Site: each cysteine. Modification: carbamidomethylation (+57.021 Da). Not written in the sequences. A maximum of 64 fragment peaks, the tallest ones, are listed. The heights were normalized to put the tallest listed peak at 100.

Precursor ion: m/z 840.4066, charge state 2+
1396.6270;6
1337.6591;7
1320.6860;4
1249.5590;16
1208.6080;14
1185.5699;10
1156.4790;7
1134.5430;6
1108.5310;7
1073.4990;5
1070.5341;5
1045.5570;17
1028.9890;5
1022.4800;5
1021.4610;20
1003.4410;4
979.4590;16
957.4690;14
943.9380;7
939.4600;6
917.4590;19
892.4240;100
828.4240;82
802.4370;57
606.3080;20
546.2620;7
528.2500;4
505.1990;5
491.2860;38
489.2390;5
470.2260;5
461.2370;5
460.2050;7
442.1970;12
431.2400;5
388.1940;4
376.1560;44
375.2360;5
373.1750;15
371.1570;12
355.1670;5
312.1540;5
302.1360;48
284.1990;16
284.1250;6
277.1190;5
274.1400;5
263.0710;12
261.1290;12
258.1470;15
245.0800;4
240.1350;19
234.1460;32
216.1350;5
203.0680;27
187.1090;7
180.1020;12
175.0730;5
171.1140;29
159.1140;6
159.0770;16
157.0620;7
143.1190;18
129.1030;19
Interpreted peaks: a2 143.1190, b2 171.1140, int EPG 284.1250, b3 284.1990, y3 375.2360, int LM(ox)D 376.1560, b4 431.2400, int LM(ox)DL 489.2390, int M(ox)DLE 505.1990, b5-H2O 528.2500, b5 546.2620, y8-CH4SO 828.4240, y8 892.4240, y9-CH4SO 957.4690, y9-H2O 1003.4410, y9 1021.4610, y10 1134.5430, y11 1249.5590, y12 1396.6270
Call: AVLM(ox)DLEPGTM(ox)DSLR
Posterior probability: 0.50
Not ruled out: AVLM(ox)DLEPGTM(ox)DSIR (prob. 0.50)
I/L variants: identical fragment masses.
Measured neutral mass: 1678.799 Da

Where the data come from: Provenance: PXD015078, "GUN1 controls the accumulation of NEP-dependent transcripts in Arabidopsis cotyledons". Derived from Arabidopsis thaliana. The sample: strain: Col-0; genotype: wild type; material: seedlings (cotyledons); treatment: lincomycin; time: 6 days after sowing; extract: soluble protein fraction. The protease used was trypsin. The mass spectrometer used for acquisition was Q Exactive.